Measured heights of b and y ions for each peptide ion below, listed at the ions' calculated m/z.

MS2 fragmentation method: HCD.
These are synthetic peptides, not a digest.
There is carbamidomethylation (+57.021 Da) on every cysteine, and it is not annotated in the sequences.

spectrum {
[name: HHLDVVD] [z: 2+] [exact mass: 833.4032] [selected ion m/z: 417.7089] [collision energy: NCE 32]
Peak m/z	abundance	annotation
134.045	0.29	y1
233.113	0.16	y2
252.122	0.34	b4++
275.125	0.64	b2
301.656	0.02	b5++
388.209	0.10	b3
503.236	1.00	b4
602.305	0.89	b5
701.373	0.03	b6
}

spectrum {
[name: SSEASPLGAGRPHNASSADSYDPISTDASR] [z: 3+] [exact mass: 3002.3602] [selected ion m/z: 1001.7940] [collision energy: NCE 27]
Peak m/z	abundance	annotation
175.071	0.10	b2
304.114	0.12	b3
333.188	0.17	y3
375.151	0.19	b4
423.719	0.15	y8++
462.183	0.23	b5
636.295	0.19	y6
760.366	0.21	b16++
803.882	0.12	b17++
839.401	0.10	b18++
846.432	1.00	y8
896.914	0.23	b19++
940.430	0.10	b20++
961.458	0.35	y9
1013.501	0.23	b11
1079.475	0.31	b22++
1102.502	0.17	y21++
1124.522	0.15	y10
1166.531	0.31	y23++
1211.554	0.27	y11
1271.599	0.69	y25++
1315.115	0.19	y26++
}

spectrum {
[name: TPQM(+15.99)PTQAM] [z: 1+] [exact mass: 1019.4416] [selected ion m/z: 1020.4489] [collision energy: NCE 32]
Peak m/z	abundance	annotation
150.058	0.08	y1
199.108	0.21	b2
327.166	0.64	b3
349.154	0.11	y3
474.202	1.00	b4
547.254	0.97	y5
571.254	0.07	b5
672.302	0.07	b6
694.290	0.10	y6
800.361	0.15	b7
822.348	0.08	y7
871.398	0.10	b8
919.401	0.12	y8
}

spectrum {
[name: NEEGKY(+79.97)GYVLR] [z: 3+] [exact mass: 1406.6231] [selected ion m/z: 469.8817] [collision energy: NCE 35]
Peak m/z	abundance	annotation
175.119	0.74	y1
244.093	0.12	b2
288.203	0.84	y2
387.271	0.77	y3
489.744	0.27	y7++
518.255	0.81	y8++
550.335	0.23	y4
607.356	0.78	y5
850.386	1.00	y6
}

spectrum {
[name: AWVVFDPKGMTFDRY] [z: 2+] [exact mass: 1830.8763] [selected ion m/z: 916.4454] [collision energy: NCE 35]
Peak m/z	abundance	annotation
182.081	0.02	y1
258.124	1.00	b2
338.182	0.19	y2
357.192	0.47	b3
453.209	0.01	y3
456.261	0.06	b4
509.245	0.04	y8++
557.771	0.16	y9++
600.278	0.02	y4
615.285	0.01	y10++
688.819	0.02	y11++
701.325	0.03	y5
738.353	0.03	y12++
787.887	0.03	y13++
832.366	0.02	y6
889.387	0.15	y7
1017.482	0.03	y8
1114.535	0.69	y9
1229.562	0.08	y10
1376.630	0.10	y11
1475.699	0.08	y12
1574.767	0.03	y13
}

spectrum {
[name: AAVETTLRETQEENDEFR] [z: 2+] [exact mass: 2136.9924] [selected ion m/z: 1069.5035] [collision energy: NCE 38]
Peak m/z	abundance	annotation
143.081	0.08	b2
175.119	0.69	y1
242.150	0.27	b3
322.187	1.00	y2
371.193	0.08	b4
451.230	0.88	y3
566.257	0.04	y4
680.300	0.35	y5
783.363	0.08	y12++
809.342	0.23	y6
842.473	0.08	b8
884.411	0.23	y14++
938.385	0.12	y7
1066.444	0.04	y8
1072.563	0.04	b10
1167.491	0.23	y9
1200.622	0.08	b11
1296.534	0.23	y10
1329.664	0.19	b12
1458.707	0.08	b13
1687.777	0.12	b15
}

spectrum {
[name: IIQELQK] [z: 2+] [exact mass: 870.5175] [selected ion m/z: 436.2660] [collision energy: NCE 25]
Peak m/z	abundance	annotation
147.113	0.07	y1
227.175	0.42	b2
275.171	0.08	y2
323.182	0.05	y5++
355.234	0.04	b3
379.724	0.13	y6++
388.255	0.10	y3
484.277	0.04	b4
517.298	0.15	y4
645.357	1.00	y5
758.441	0.30	y6
}

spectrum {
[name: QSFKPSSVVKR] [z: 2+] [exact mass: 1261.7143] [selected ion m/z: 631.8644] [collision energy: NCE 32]
Peak m/z	abundance	annotation
175.119	0.13	y1
216.098	0.06	b2
303.214	0.02	y2
363.166	0.07	b3
386.737	0.03	y7++
402.282	0.02	y3
450.785	0.05	y8++
501.351	0.01	y4
524.319	0.02	y9++
567.835	0.05	y10++
588.383	0.02	y5
675.415	0.04	y6
772.468	1.00	y7
900.562	0.10	y8
1047.631	0.08	y9
}

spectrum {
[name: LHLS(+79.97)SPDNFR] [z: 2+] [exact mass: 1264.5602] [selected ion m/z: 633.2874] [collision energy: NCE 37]
Peak m/z	abundance	annotation
175.119	0.09	y1
251.150	1.00	b2
322.187	0.03	y2
364.234	0.14	b3
436.230	0.28	y3
551.257	0.02	y4
576.745	0.07	y9++
648.310	0.15	y5
735.342	0.18	y6
902.340	0.02	y7
}

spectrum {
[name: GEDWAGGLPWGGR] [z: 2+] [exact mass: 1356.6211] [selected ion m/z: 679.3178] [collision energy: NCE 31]
Peak m/z	abundance	annotation
175.119	0.02	y1
187.071	0.11	b2
232.140	0.02	y2
289.162	0.11	y3
302.098	0.20	b3
475.241	0.04	y4
488.178	0.04	b4
528.772	0.02	y10++
559.215	0.09	b5
572.294	0.68	y5
673.258	0.01	b7
685.378	0.08	y6
742.399	0.17	y7
786.342	0.03	b8
799.421	1.00	y8
870.458	0.69	y9
1056.537	0.07	y10
1171.564	0.05	y11
}

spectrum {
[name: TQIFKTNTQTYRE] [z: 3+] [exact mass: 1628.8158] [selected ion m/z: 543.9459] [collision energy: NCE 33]
Peak m/z	abundance	annotation
148.060	0.04	y1
230.114	1.00	b2
304.162	0.06	y2
343.198	0.08	b3
467.225	0.15	y3
568.273	0.46	y4
570.786	0.54	y9++
644.320	0.49	y10++
696.331	0.20	y5
700.862	0.40	y11++
764.891	0.02	y12++
797.379	0.13	y6
833.452	0.02	b7
911.422	0.18	y7
1012.469	0.44	y8
1140.564	0.12	y9
1287.633	0.03	y10
}